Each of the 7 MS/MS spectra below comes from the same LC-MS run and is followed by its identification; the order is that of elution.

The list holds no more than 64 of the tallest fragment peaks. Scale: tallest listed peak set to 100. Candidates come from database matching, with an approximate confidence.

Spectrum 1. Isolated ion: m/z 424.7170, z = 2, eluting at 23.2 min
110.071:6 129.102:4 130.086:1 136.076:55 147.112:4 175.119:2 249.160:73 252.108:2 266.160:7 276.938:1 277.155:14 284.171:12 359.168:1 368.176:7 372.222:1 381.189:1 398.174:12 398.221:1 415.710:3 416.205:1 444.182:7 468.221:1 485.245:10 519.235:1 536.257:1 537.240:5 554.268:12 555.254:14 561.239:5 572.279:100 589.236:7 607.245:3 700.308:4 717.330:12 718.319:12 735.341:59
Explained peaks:
imm H: 110.07
y1-H2O: 129.10
y1-NH3: 130.09
imm Y: 136.08
y1: 147.11
a2: 249.16
internal NH: 252.11
y2-H2O: 266.16
b2: 277.16
y2: 284.17
y6-H2O^2+: 359.17
y6^2+: 368.18
y3-NH3: 381.19
precursor-H2O^2+: 415.71
precursor-NH3^2+: 416.21
y4-NH3: 468.22
y4: 485.25
y5-H2O: 554.27
y5-NH3: 555.25
y5: 572.28
y6-H2O: 717.33
y6-NH3: 718.32
y6: 735.34
Best candidate: IYSSNHK
P(correct): 99%
Cleavages seen: 5 of 6

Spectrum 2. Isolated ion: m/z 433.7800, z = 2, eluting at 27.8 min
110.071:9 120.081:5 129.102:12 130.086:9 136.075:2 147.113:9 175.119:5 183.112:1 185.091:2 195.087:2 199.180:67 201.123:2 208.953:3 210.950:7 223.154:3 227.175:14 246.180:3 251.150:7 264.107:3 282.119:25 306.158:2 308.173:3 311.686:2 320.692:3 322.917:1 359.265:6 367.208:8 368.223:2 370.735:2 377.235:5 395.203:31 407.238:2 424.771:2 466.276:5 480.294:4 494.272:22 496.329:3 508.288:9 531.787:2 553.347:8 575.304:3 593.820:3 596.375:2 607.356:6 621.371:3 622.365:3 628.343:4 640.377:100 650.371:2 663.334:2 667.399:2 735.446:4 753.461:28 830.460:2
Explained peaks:
imm H: 110.07
y1-H2O: 129.10
y1-NH3: 130.09
y1: 147.11
internal LS-H2O: 183.11
internal GH: 195.09
a2: 199.18
internal LS: 201.12
internal HI-CO: 223.15
b2: 227.18
y2: 246.18
internal HI: 251.15
internal SGH-H2O: 264.11
internal SGH: 282.12
internal GHI: 308.17
y6-H2O^2+: 311.69
y6^2+: 320.69
y3: 359.27
y7^2+: 377.24
internal LSGH: 395.20
internal GHIV: 407.24
precursor-H2O^2+: 424.77
a5: 480.29
y4: 496.33
b5: 508.29
y5: 553.35
b6: 621.37
y6-H2O: 622.37
y6: 640.38
y7-H2O: 735.45
y7: 753.46
Best candidate: LLSGHIVK
P(correct): 90%
Cleavages seen: 7 of 7

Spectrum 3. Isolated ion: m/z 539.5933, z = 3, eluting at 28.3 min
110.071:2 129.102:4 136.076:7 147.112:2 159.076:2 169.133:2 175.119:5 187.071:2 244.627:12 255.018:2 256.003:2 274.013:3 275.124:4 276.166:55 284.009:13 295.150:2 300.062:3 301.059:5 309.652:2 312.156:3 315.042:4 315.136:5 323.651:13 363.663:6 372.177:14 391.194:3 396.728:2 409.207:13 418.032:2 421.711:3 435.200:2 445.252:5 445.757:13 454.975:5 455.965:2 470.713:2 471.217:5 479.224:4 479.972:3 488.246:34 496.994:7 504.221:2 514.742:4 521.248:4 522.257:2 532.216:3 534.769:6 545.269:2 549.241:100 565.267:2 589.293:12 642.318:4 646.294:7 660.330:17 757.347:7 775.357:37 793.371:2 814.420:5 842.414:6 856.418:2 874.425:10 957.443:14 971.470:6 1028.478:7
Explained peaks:
imm Y: 136.08
internal DA-CO: 159.08
y1: 175.12
internal DA: 187.07
y4^2+: 244.63
b4^2+: 275.12
y2: 276.17
y5^2+: 295.15
internal PVD: 312.16
b5-NH3^2+: 315.14
b5^2+: 323.65
b6-NH3^2+: 363.66
b6^2+: 372.18
y3: 391.19
internal PPVD: 409.21
b7^2+: 421.71
b3: 435.20
b8-NH3^2+: 470.71
y4-NH3: 471.22
b8^2+: 479.22
y4: 488.25
b9^2+: 514.74
a4: 521.25
b4-NH3: 532.22
y10^2+: 534.77
b4: 549.24
b10^2+: 565.27
y5: 589.29
y6-H2O: 642.32
b5: 646.29
y6: 660.33
y7-H2O: 757.35
y7: 775.36
a7: 814.42
b7: 842.41
y8-H2O: 856.42
y8: 874.43
b8: 957.44
y9: 971.47
b9: 1028.48
Best candidate: DRYNPPVDATPDTR
P(correct): 99%
Cleavages seen: 11 of 13

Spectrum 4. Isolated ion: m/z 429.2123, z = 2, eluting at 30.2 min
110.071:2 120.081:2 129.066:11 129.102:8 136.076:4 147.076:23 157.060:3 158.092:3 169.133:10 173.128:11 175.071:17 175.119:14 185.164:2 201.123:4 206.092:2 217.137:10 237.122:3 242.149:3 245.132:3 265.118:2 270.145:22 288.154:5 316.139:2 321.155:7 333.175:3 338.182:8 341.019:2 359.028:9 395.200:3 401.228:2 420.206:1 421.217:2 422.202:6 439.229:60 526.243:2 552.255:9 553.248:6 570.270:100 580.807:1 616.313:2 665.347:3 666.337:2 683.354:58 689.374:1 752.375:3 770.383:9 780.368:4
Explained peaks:
imm Y: 136.08
a2: 147.08
b2-H2O: 157.06
y1-NH3: 158.09
internal SL-CO: 173.13
b2: 175.07
y1: 175.12
internal SL: 201.12
internal LM-CO: 217.14
internal TY-CO: 237.12
internal LM: 245.13
internal TY: 265.12
b3-H2O: 270.15
b3: 288.15
y2-NH3: 321.16
y5-H2O^2+: 333.18
y2: 338.18
precursor-H2O^2+: 420.21
y3-H2O: 421.22
y3-NH3: 422.20
y3: 439.23
y4-H2O: 552.26
y4-NH3: 553.25
y4: 570.27
y5-H2O: 665.35
y5: 683.35
y6-H2O: 752.38
y6: 770.38
Best candidate: SSLMTYR
P(correct): 99%
Cleavages seen: 6 of 6

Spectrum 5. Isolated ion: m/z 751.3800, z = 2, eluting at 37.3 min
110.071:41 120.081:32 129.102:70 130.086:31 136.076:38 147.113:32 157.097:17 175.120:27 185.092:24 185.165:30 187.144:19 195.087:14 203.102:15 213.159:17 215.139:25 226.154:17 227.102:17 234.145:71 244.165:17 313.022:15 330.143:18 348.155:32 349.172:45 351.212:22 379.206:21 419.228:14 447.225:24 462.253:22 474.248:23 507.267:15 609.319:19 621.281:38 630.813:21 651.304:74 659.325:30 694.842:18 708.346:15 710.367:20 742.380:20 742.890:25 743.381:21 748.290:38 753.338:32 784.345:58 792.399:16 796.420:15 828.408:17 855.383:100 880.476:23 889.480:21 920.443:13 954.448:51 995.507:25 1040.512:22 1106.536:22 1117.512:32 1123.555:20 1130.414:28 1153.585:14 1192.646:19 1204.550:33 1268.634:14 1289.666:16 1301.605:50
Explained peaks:
imm H: 110.07
imm F: 120.08
y1-H2O: 129.10
y1-NH3: 130.09
y1: 147.11
y2: 234.15
y3: 349.17
a4: 351.21
b4: 379.21
internal GITF: 419.23
b9^2+: 447.23
y4: 462.25
b5: 507.27
y5: 609.32
y11^2+: 630.81
y12^2+: 659.33
y13^2+: 694.84
y6: 710.37
precursor-H2O^2+: 742.38
b8: 792.40
y8: 880.48
y9: 995.51
b10: 1040.51
y10-NH3: 1106.54
y10: 1123.56
b11: 1153.59
b12: 1268.63
Best candidate: LAGHQDGITFIDSK
P(correct): 90%
Cleavages seen: 12 of 13

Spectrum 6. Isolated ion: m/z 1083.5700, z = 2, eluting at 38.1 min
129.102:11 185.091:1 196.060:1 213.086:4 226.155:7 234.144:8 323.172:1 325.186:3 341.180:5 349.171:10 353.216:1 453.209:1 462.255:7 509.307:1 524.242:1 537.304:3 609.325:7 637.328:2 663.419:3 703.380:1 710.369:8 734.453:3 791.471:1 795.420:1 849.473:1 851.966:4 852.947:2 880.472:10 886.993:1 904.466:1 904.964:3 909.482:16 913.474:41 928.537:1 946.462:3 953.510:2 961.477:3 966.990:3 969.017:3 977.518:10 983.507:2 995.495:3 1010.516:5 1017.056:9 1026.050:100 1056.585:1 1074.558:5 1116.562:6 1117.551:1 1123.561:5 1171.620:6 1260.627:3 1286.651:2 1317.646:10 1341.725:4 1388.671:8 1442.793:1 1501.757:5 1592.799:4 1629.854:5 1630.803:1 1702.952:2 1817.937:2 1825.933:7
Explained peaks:
y1-H2O: 129.10
a2: 185.09
b2: 213.09
internal PK: 226.16
y2: 234.14
b3-H2O: 323.17
internal PVGA: 325.19
b3: 341.18
y3: 349.17
y4: 462.26
a5: 509.31
b5: 537.30
y5: 609.33
y6: 710.37
b9: 849.47
b17^2+: 852.95
y8: 880.47
y18-H2O^2+: 904.47
y18-NH3^2+: 904.96
b18^2+: 909.48
y18^2+: 913.47
b19^2+: 966.99
y19-NH3^2+: 969.02
y19^2+: 977.52
y9: 995.50
b20^2+: 1010.52
y20-H2O^2+: 1017.06
y20^2+: 1026.05
precursor-H2O^2+: 1074.56
y10: 1123.56
b12: 1171.62
y11: 1260.63
b13: 1286.65
y12: 1317.65
y13: 1388.67
y14: 1501.76
b18: 1817.94
y18: 1825.93
Best candidate: DPKPVGALAGHQDGITFIDSK
P(correct): 90%
Cleavages seen: 17 of 20

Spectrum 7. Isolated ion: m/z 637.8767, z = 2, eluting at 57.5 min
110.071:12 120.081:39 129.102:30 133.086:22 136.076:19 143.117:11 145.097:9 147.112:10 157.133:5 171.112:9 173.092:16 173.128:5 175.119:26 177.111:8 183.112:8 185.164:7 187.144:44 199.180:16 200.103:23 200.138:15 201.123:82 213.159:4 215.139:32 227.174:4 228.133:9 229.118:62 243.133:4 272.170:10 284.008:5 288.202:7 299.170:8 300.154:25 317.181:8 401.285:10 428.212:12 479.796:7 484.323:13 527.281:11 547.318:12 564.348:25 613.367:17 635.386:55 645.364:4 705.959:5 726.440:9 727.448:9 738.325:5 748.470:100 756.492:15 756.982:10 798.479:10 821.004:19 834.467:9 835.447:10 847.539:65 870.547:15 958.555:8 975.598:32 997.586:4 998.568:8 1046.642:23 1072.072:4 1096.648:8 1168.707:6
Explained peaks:
imm Y: 136.08
y1: 175.12
internal VL-CO: 185.16
internal LL-CO: 199.18
internal AQ: 200.10
internal QV-CO: 200.14
a2: 201.12
internal VL: 213.16
internal LL: 227.17
internal QV: 228.13
b2: 229.12
y2: 288.20
internal AQV: 299.17
b3: 300.15
y3: 401.29
b4: 428.21
y8-NH3^2+: 479.80
b5: 527.28
y4-NH3: 547.32
y4: 564.35
y5: 635.39
y6: 748.47
y7: 847.54
y8: 975.60
y9: 1046.64
Best candidate: DLAQVLAYLLR
P(correct): 99%
Cleavages seen: 9 of 10

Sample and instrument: Sample origin: Homo sapiens. MS/MS fragmentation: HCD.